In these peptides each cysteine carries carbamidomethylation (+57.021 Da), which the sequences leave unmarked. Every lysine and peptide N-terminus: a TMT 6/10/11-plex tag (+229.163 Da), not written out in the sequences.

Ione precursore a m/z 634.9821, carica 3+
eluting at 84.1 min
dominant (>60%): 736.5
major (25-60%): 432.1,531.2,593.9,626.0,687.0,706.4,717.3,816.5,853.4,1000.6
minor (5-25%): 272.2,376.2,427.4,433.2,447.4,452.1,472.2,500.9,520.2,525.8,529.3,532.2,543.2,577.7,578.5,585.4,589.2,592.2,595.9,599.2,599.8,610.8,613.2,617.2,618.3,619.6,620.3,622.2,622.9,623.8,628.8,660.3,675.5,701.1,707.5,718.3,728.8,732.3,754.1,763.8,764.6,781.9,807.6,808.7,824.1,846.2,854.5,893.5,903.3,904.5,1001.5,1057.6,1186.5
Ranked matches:
1) EIAYFFGEGEVCPR, near certain, 99%
Mods: only the fixed ones
Chemical formula: C84[13C]4H128N19[15N]O25S
Calculated mass: 1901.9185 Da
Precursor mass error: +3.1 ppm
Intensity explained: 71%
Bond coverage: 11 of 13
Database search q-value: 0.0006
Precursor neutral mass: 1901.924 Da
Residues the ladder does not order: E1-I2, P13-R14
Annotation:
y2: 272.2
y3: 432.1
y3 isotope: 433.2
y8++: 452.1
b2: 472.2
b6++: 500.9
b7-H2O++: 520.2
y9++: 525.8
b7++: 529.3
y4: 531.2
y4 isotope: 532.2
b3: 543.2
b8++: 593.9
y10++: 599.8
b9++: 622.2
y5: 660.3
b10++: 687.0
b4: 706.4
b4 isotope: 707.5
y6: 717.3
y6 isotope: 718.3
b11++: 736.5
y13-H2O++: 763.8
b12-H2O++: 807.6
b12++: 816.5
y7: 846.2
b5: 853.4
b5 isotope: 854.5
y8: 903.3
y8 isotope: 904.5
b6: 1000.6
b6 isotope: 1001.5
b7: 1057.6
b8: 1186.5

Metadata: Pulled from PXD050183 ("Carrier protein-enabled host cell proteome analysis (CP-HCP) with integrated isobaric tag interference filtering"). Source organism: Escherichia coli. Experimental condition: strain: DH5-alpha; material: cell lysate digest; medium: LB broth. Enzyme: trypsin. Fragmentation by CID; spectra measured on Orbitrap Fusion. Fragment tolerance: 0.5 m/z.